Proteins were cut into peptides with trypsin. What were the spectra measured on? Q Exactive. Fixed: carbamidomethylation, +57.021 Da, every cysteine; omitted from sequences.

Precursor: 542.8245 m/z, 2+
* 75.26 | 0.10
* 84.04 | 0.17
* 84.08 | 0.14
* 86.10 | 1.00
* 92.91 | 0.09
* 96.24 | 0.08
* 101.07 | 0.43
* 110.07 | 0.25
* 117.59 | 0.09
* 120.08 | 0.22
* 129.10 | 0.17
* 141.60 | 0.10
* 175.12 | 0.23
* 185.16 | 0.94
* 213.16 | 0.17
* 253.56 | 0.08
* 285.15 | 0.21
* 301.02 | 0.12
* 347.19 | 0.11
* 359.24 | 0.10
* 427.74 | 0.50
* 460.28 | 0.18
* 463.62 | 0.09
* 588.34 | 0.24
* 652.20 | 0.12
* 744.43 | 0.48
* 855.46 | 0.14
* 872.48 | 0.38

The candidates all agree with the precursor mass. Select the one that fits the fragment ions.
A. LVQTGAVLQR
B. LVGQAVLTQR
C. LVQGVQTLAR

It is C, LVQGVQTLAR. Matched b and y ions: 4 for A, 3 for B and 7 for C.

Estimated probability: 0.99
Assignments: 84.04 immonium Q-NH3, 86.10 immonium L/I, 101.07 immonium Q, 175.12 y1, 185.16 a2, 213.16 b2, 285.15 int. VQG, 359.24 y3, 427.74 y8-H2O²⁺, 460.28 y4, 588.34 y5, 744.43 y7, 855.46 y8-NH3, 872.48 y8